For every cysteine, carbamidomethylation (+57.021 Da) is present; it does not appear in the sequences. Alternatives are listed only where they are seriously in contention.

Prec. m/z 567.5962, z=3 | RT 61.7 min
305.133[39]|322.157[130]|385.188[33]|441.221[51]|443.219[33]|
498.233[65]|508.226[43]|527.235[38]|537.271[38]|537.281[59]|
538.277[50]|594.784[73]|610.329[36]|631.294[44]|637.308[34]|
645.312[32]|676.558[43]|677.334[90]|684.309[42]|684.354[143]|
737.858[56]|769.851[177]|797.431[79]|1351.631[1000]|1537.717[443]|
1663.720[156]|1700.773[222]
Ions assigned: 441.221 = y3 | 684.354 = y5 | 797.431 = y6 | 537.271 = y8++ | 594.784 = y9++ | 1351.631 = y10 | 1537.717 = y11 | 322.157 = a2 | 1700.773 = prec
Likeliest peptide: YWYDFELKDEHR 0.99
Elemental formula: C80H105N19O23; Precursor error: +2.2 ppm; Bonds covered: 7 of 11; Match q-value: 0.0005

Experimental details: The peptides result from digestion with trypsin. Tandem mass spectra were obtained on timsTOF HT.